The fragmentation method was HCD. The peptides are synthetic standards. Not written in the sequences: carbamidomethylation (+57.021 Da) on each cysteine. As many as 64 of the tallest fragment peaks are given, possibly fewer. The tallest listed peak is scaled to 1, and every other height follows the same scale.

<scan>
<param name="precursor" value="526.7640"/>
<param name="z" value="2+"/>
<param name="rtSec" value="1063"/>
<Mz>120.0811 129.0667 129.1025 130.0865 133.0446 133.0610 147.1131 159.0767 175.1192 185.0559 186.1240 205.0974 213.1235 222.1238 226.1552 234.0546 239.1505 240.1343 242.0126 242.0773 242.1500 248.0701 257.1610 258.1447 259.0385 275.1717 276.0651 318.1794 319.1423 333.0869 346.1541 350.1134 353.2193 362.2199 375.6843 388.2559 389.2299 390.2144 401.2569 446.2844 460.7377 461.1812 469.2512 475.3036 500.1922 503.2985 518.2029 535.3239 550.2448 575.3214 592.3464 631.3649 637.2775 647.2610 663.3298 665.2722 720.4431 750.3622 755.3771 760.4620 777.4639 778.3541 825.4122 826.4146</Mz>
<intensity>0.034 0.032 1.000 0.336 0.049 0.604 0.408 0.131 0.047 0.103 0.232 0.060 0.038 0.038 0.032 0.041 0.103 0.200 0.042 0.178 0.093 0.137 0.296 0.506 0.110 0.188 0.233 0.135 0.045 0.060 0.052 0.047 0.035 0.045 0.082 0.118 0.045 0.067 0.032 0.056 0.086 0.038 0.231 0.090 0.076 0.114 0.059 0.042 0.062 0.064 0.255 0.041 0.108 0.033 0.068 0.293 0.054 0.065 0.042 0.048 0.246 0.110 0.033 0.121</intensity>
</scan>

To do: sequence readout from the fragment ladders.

Precursor m/z 526.7640, charge 2+, neutral mass 1051.513 Da.

Beginning at water plus a proton (19.018), read the y ions from the C-terminus:
y1 147.1131: +128.0953 = K
y2 275.1717: +128.0586 = Q
y3 388.2559: +113.0842 = L/I
y4 535.3239: +147.0680 = F
y5 592.3464: +57.0225 = G
y6 720.4431: +128.0967 = K
y7 777.4639: +57.0208 = G
From the end of the y ladder to the whole peptide (MH+): 275.06 = a mass that would fit C(+57.02) + D

b series, read from the N-terminus, beginning at a proton (1.007):
b2 276.0651: +275.0578 = a mass that would fit C(+57.02) + D
b3 333.0869: +57.0218 = G
b4 461.1812: +128.0943 = K
b5 518.2029: +57.0217 = G
b6 665.2722: +147.0693 = F
b7 778.3541: +113.0819 = L/I
MH+ - H2O - last b ion: 256.16 = a mass that would fit K + Q

That gives <gap 275.0578>GKGFLQK; these steps do not settle the rest. I and L are not distinguished.

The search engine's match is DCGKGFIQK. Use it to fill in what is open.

Gap 275.0578 -> DC[Carbamidomethyl] (275.058)
The peptide's calculated mass is 1051.512 Da.

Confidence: 0.99
Ions assigned: imm F = 120.08; y1-H2O = 129.10; y1-NH3 = 130.09; imm C(cam) = 133.04; y1 = 147.11; int. GK = 186.12; int. GF = 205.10; int. IQ = 242.15; a2 = 248.07; y2-H2O = 257.16; y2-NH3 = 258.14; y2 = 275.17; b2 = 276.07; int. GFI = 318.18; b3 = 333.09; int. CGK = 346.15; y3 = 388.26; int. GKGF = 390.21; y8-NH3(2+) = 460.74; b4 = 461.18; y8(2+) = 469.25; b5-H2O = 500.19; b5 = 518.20; y4 = 535.32; y5-NH3 = 575.32; y5 = 592.35; a6 = 637.28; b6-H2O = 647.26; b6 = 665.27; y6 = 720.44; a7 = 750.36; y7 = 777.46; b7 = 778.35